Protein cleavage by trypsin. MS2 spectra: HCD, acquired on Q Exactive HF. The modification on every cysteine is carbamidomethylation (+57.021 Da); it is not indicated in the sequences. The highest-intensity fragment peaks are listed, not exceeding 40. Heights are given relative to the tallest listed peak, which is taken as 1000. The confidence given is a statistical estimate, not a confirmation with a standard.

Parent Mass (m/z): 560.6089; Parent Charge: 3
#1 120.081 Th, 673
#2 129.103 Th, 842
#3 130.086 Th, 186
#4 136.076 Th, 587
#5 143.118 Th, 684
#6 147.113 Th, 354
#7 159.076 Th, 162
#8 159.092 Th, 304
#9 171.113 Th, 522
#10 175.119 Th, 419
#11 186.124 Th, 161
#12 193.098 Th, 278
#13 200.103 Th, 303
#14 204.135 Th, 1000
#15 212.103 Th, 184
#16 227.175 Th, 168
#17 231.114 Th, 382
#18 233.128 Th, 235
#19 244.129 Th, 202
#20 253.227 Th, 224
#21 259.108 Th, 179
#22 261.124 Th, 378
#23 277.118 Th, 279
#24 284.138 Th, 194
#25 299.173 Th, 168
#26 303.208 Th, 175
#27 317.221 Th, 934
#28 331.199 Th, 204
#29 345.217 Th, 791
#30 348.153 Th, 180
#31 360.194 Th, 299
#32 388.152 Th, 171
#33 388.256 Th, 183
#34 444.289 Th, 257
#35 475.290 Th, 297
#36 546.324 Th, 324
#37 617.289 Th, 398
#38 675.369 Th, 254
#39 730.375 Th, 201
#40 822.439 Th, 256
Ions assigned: no assignments
Suggested sequence: not identified
Observed mass: 1678.805 Da